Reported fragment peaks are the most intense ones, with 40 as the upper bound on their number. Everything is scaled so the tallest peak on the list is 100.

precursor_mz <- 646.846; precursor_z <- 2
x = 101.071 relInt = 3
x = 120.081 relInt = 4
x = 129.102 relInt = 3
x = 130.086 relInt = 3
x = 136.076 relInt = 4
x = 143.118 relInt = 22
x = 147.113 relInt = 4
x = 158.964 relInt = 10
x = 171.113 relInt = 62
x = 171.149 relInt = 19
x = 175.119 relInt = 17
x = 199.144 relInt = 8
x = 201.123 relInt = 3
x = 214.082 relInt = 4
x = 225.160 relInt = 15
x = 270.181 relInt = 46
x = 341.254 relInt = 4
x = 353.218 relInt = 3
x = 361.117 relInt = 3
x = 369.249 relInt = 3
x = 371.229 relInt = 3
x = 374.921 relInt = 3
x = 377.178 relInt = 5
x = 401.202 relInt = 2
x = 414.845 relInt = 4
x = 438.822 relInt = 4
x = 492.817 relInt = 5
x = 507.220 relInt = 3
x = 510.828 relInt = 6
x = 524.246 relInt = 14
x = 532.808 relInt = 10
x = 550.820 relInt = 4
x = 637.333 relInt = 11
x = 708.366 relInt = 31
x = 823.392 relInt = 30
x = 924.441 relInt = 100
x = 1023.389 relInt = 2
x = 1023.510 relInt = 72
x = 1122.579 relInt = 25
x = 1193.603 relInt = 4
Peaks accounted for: y1 +R = 175.119; y3 +SD = 377.178; y4 +F = 524.246; y5 +L = 637.333; y6 +A = 708.366; y7 +D = 823.392; y8 +T = 924.441; y9 +V = 1023.510; y10 +V = 1122.579; b2 +VA = 171.113; b3 +V = 270.181; b4 +V = 369.249; y4-NH3 = 507.220; a2 = 143.118; a4 = 341.254; internal VV-CO = 171.149; internal VV = 199.144; internal VT = 201.123; internal AVVT = 371.229; internal TDAL = 401.202; imm(F) = 120.081
Sequences that fit: {"VAVVTDALFSDR": "almost certain"}
Calculated monoisotopic mass: 1291.6772 Da; Backbone bonds with an ion: 9 of 11; Taxon: Nitrososphaera viennensis; Precursor neutral mass: 1291.677 Da

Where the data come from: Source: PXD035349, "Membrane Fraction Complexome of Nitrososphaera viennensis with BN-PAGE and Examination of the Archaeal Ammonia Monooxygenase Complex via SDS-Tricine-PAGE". Organism: Nitrososphaera viennensis EN76. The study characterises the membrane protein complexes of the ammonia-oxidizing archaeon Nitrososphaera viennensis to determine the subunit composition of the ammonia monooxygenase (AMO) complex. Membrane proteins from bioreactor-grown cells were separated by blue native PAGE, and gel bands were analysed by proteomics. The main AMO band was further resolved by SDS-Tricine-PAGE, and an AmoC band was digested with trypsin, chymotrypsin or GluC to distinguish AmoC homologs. Protease used: trypsin. Mass spectrometer used: Q Exactive HF. Multiply charged fragments may be listed at their singly charged m/z, since the data were charge-deconvoluted.